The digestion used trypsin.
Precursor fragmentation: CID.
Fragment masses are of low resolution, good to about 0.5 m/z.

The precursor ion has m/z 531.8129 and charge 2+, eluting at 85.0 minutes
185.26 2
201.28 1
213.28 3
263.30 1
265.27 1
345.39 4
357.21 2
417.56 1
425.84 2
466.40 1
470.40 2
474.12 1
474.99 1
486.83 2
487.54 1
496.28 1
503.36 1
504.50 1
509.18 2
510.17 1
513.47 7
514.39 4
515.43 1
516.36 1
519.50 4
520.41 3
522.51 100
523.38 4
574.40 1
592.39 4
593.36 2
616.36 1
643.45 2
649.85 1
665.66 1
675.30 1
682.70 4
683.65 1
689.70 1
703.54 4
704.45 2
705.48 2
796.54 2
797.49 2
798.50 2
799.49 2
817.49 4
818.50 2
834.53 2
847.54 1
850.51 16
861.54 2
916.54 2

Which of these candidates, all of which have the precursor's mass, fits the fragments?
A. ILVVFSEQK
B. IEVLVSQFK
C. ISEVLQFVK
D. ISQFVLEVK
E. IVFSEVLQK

IVFSEVLQK, choice E.

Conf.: high
Annotation: y6 = 703.54, y7 +F = 850.51, b2 +IV = 213.28, y4-17 = 470.40, prec-18^2 = 522.51, y6 M+1 = 704.45